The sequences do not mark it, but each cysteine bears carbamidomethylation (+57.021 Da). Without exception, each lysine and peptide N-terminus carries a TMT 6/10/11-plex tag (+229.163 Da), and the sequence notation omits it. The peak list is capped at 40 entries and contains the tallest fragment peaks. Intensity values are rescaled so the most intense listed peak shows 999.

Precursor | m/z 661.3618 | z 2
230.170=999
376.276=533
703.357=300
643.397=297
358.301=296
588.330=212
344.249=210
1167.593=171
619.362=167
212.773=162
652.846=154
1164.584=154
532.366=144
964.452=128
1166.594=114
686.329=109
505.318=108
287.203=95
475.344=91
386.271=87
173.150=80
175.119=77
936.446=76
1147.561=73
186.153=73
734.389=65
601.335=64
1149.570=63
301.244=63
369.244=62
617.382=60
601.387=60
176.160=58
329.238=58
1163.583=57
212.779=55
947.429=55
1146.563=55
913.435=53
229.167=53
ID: RSDDNEK, 99%
Modified residues: only the fixed ones
Molecular formula: C48[13C]8H94N14[15N]2O20
Calculated mass: 1320.7039 Da
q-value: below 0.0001
Source protein: Adenylate kinase 2, mitochondrial (Ak2, Q9WTP6)
Protein positions: 175-181
Protein's organism: Mus musculus
Neutral mass: 1320.709 Da
Explained peaks: 230.170 is cleaved tag, 376.276 is y1, 703.357 is b4, 588.330 is b3, 619.362 is y3, 652.846 is prec-NH3²⁺, 686.329 is b4-NH3, 505.318 is y2, 386.271 is b1, 936.446 is y6, 734.389 is y4

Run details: Biological source: Mus musculus. The sample: material: liver. Peptides were produced with trypsin as the protease. Which instrument? Q Exactive HF.